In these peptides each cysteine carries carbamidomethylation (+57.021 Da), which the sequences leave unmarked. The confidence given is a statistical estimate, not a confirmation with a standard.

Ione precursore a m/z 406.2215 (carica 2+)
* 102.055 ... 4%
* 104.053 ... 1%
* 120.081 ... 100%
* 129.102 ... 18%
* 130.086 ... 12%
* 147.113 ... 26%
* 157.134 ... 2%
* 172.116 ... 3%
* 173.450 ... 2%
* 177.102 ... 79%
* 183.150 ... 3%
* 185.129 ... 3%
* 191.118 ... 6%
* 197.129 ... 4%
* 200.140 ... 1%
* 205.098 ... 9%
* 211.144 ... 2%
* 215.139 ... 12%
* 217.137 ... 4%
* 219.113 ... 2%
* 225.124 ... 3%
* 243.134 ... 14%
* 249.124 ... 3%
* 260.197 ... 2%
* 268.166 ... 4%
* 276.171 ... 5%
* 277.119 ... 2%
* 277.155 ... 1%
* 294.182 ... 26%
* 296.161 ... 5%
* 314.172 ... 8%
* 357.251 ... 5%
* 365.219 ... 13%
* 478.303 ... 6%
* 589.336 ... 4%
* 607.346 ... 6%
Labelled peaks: 147.113 y1 +K, 294.182 y2 +F, 365.219 y3 +A, 478.303 y4 +L, 607.346 y5 +E, 205.098 b2 +GF, 129.102 y1-H2O, 130.086 y1-NH3, 276.171 y2-H2O, 277.155 y2-NH3, 589.336 y5-H2O, 177.102 a2, 157.134 int LA-CO, 185.129 int LA, 191.118 int AF-CO, 215.139 int EL-CO, 219.113 int AF, 225.124 int EL-H2O, 243.134 int EL, 249.124 int FE-CO, 277.119 int FE, 296.161 int ELA-H2O, 314.172 int ELA, 102.055 E immonium, 120.081 F immonium
Candidate sequences: {"GFELAFK": "high"}
Mods: none
Elemental formula: C40H58N8O10
Precursor error: +1.1 ppm
Intensity explained: 92%
Backbone bonds with an ion: 5 of 6
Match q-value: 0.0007
Species: Fusobacterium nucleatum

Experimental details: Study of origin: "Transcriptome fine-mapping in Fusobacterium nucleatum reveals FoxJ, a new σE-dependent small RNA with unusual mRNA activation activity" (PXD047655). Organism of origin: Fusobacterium nucleatum subsp. nucleatum ATCC 23726. Recorded for this sample: strain: ATCC 23726; material: cells; genome: NZ_CP028109.1. Protease used: trypsin. Instrument: Orbitrap Fusion (fragmentation by HCD).